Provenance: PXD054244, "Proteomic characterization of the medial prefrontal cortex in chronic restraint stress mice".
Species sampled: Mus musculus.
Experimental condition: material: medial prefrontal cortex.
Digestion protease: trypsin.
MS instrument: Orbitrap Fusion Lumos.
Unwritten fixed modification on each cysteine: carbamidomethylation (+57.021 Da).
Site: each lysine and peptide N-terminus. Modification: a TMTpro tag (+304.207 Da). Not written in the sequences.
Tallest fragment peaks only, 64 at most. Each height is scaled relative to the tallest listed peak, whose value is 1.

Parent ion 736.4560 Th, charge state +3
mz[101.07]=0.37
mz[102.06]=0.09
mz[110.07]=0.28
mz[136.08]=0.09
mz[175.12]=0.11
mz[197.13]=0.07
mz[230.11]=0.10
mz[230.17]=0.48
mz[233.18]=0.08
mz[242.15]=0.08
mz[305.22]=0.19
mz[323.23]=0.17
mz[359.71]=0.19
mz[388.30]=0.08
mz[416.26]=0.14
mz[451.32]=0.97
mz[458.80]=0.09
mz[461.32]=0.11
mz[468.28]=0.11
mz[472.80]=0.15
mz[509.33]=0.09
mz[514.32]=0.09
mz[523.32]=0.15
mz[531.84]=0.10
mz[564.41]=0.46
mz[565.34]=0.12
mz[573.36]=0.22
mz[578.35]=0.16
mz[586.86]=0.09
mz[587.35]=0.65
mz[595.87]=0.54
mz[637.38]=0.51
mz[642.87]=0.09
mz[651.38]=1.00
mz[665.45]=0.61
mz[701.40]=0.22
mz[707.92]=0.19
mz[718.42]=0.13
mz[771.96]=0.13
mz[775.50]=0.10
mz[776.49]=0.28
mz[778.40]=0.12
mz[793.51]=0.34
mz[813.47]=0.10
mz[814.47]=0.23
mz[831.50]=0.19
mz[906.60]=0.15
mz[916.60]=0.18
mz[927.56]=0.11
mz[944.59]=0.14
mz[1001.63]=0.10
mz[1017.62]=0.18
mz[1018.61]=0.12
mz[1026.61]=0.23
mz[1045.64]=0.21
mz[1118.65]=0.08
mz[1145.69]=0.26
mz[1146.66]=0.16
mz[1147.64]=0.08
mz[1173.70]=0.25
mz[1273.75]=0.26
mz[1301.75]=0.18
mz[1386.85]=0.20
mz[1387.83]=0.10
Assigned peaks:
451.32 y1 +K
564.41 y2 +L
665.45 y3 +T
793.51 y4 +Q
906.60 y5 +I
461.32 b1 +R
718.42 b3 +QE
359.71 b3++
831.50 b4 +L
416.26 b4++
944.59 b5 +I
472.80 b5++
1045.64 b6 +T
523.32 b6++
1173.70 b7 +Q
587.35 b7++
1301.75 b8 +Q
651.38 b8++
707.92 b9++ +I
771.96 b10++ +Q
775.50 y4-H2O
776.49 y4-NH3
1017.62 y6-NH3
509.33 y6-NH3++
1145.69 y7-NH3
573.36 y7-NH3++
701.40 b3-NH3
814.47 b4-NH3
927.56 b5-NH3
514.32 b6-H2O++
578.35 b7-H2O++
642.87 b8-NH3++
813.47 b11-H2O++
916.60 a5
230.11 internal-TQ
242.15 internal-QI
101.07 Imm-Q
102.06 Imm-E
305.22 tag ion
Candidates, best first: {"RQELITQQIQTLK": "99%"}
Modified residues: only the fixed ones; Calculated monoisotopic mass: 2206.3294 Da; Error: +7.6 ppm; Explained intensity: 69%; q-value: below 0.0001; Neutral mass: 2206.346 Da